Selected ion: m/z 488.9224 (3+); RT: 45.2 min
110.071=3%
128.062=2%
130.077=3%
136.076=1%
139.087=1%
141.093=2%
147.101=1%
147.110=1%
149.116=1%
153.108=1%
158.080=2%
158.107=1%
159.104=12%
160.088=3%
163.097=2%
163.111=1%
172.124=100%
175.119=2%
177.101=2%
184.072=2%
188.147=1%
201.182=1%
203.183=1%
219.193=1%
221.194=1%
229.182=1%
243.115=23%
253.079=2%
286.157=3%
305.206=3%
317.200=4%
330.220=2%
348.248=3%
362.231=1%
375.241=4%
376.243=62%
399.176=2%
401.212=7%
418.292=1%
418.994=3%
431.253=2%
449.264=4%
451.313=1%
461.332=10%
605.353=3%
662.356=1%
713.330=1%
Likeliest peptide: (itraq8)-GSVGFGSGLHGW (0.75)
Observed mass: 1463.745 Da
What each peak is: 399.176 y3 +HGW, 713.330 y7, 362.231 b1 +(itraq8)-G, 449.264 b2 +S, 605.353 b4 +VG, 431.253 b2-H2O, 110.071 H immonium

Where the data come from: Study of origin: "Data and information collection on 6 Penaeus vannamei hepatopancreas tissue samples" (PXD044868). Organism(s): Penaeus vannamei. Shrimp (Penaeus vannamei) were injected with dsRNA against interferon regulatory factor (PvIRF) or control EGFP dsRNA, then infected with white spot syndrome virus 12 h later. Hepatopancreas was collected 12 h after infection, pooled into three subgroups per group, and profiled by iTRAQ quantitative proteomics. The sample: material: hepatopancreas; treatment: white spot syndrome virus infection; time: 12 h post infection. Proteolytic enzyme: trypsin. Spectrometer: Q Exactive HF.